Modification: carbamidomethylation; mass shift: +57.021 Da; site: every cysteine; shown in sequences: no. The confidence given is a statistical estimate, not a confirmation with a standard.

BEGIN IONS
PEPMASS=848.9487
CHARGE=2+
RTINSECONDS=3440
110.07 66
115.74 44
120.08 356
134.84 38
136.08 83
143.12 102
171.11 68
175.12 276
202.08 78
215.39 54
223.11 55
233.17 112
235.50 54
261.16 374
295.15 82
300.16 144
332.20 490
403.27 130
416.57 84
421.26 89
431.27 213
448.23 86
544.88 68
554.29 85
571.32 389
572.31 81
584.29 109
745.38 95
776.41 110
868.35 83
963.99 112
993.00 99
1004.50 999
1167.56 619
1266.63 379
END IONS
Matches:
1) FLAVVYPMQSLSWR (0.99)
PTMs: none; Error: +1.3 ppm; Share of listed intensity explained: 71%; Taxon: Homo sapiens; Precursor neutral mass: 1695.883 Da; Residues the ladder does not order: F1-L2, P7-M8, Q9-L11, S12-W13
Labelled peaks: [(120.08, "imm. F"), (136.08, "imm. Y"), (143.12, "internal AV-CO"), (171.11, "internal AV"), (175.12, "y1"), (233.17, "a2"), (261.16, "b2"), (332.20, "b3"), (403.27, "a4"), (431.27, "b4"), (448.23, "y3"), (584.29, "y9(2+)"), (776.41, "y6"), (1004.50, "y8"), (1167.56, "y9"), (1266.63, "y10")]

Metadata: Sample origin: Homo sapiens. The proteins had been digested by trypsin. Acquired with HCD fragmentation.